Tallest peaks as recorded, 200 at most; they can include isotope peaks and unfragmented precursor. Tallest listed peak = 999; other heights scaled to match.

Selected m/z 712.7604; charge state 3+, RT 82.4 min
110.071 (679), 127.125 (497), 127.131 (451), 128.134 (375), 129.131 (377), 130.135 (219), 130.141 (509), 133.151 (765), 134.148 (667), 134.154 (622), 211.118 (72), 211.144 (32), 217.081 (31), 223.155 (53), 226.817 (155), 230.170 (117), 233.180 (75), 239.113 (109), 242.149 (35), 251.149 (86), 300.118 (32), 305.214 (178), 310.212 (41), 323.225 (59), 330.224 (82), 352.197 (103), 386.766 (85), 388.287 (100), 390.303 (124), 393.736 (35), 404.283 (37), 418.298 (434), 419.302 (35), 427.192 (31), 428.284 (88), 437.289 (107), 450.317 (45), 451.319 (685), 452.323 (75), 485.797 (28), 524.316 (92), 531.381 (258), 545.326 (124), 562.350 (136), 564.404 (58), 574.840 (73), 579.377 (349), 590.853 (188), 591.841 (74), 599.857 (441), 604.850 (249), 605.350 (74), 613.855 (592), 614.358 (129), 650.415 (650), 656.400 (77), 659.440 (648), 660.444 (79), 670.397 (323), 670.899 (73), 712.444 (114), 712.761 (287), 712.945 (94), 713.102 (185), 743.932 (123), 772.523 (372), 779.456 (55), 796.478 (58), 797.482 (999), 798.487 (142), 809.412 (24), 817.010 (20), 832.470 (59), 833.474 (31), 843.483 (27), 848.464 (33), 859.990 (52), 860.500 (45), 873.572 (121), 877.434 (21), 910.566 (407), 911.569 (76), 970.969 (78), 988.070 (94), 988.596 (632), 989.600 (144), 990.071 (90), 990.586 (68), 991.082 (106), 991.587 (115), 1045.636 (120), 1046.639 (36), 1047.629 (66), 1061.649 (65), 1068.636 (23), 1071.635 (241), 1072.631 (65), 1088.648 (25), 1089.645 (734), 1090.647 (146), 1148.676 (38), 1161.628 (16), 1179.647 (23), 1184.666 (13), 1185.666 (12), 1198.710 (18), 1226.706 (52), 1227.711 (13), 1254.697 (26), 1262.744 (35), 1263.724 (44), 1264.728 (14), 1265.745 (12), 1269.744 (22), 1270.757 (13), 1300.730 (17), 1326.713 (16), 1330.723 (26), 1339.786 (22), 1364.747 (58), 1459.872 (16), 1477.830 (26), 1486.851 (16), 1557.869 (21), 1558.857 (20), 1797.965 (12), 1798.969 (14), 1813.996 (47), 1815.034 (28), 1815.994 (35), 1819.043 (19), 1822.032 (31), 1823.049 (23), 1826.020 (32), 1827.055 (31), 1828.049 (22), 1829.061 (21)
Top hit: (tmtpro)-ILQITDTHLFAQK(tmtpro)
Conf.: 0.99
Alternative assignments: none in contention
Modified residues: a TMTpro tag on the N-terminus and a TMTpro tag on K13 | Molecular formula: C86[13C]14H164N20[15N]4O26 | Monoisotopic mass: 2135.2600 Da | Mass error: -0.3 ppm | Cleavages seen: 12 of 12 | Observed mass: 2135.259 Da
What each peak is: 797.48 y4, 133.15 reporter, 1089.65 b7, 451.32 y1, 110.07 immonium H, 134.15 reporter, 650.42 y3, 659.44 b3, 988.60 b6, 134.15 reporter, 613.86 b8^2+, 130.14 reporter, 127.13 reporter, 127.13 reporter, 418.30 b1, 910.57 y5, 129.13 reporter, 128.13 reporter, 772.52 b4, 579.38 y2, 670.40 b9^2+, 712.76 p^3+, 531.38 b2, 604.85 b8-H2O^2+, 1071.64 b7-H2O, 130.14 reporter, 713.10 p^3+ iso1, 305.21 cleaved tag, 1090.65 b7 iso1, 989.60 b6 iso1, 798.49 y4 iso1, 562.35 y2-NH3, 614.36 b8^2+ iso1, 390.30 a1, 743.93 b10^2+, 873.57 b5, 239.11 int TH, 352.20 int THL, 524.32 y6^2+, 251.15 int HL, 660.44 b3 iso1, 911.57 y5 iso1, 452.32 y1 iso1, 605.35 b8-H2O^2+ iso1, 670.90 b9^2+ iso1, 574.84 y7^2+, 211.12 int TH-CO, 1047.63 y6, 1061.65 a7, 1072.63 b7-H2O iso1, 1364.75 y9, 779.46 b11^2+, 223.16 int HL-CO, 1226.71 b8, 859.99 y12^2+, 1148.68 y7, 242.15 int LQ, 419.30 b1 iso1, 217.08 int TD, 843.48 b12^2+, 1477.83 y10, 1068.64 p^2+, 1339.79 b9, 1198.71 a8, 1486.85 b10, 1227.71 b8 iso1

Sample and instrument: Proteins were subjected to digestion with trypsin. The instrument was Orbitrap Fusion Lumos.